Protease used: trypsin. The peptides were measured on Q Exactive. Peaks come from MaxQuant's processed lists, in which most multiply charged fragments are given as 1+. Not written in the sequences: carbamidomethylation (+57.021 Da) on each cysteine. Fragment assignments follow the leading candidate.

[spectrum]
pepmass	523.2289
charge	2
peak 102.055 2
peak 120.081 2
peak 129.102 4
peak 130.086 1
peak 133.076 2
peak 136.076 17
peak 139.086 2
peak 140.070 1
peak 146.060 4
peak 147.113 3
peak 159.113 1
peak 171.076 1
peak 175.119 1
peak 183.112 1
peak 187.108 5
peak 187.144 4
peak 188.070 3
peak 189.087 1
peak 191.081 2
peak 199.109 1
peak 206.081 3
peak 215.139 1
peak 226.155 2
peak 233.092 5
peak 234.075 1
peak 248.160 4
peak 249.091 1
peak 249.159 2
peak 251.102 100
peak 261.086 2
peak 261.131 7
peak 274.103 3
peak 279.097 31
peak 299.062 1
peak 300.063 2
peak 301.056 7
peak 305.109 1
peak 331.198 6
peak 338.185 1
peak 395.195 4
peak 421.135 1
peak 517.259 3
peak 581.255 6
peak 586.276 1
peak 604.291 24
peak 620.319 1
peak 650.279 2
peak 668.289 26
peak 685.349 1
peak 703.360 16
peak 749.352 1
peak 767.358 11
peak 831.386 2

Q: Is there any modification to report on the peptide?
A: Yes. Mods: oxidation on M7.

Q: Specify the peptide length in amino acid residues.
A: It has 9 residues.

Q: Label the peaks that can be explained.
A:
  102.06 imm. E
  129.10 y1-H2O
  130.09 y1-NH3
  136.08 imm. Y
  147.11 y1
  159.11 int VS-CO
  187.11 int VS
  248.16 y2
  249.09 int M[Oxidation]T
  251.10 a2
  261.09 b2-H2O
  274.10 int SGE
  279.10 b2
  331.20 y3-CH4SO
  395.20 y3
  421.14 int SGEM[Oxidation]
  517.26 y5-CH4SO
  581.26 y5
  604.29 y6-CH4SO
  650.28 y6-H2O
  668.29 y6
  703.36 y7-CH4SO
  749.35 y7-H2O
  767.36 y7

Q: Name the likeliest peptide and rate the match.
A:
1. DYVSGEM[Oxidation]TK (99%)

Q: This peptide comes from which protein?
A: Cytochrome b5 heme-binding domain-containing protein (DASC09_027020, A0AAV5QLF2, Saccharomycopsis crataegensis), residues 305 to 313.

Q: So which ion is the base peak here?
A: m/z 251.102 corresponds to a2, i.e. the first 2 residues (DY), charge 1+, minus CO.

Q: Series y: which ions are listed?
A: y1, y2, y3, y5, y6 and y7.

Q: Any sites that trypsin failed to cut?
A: None present.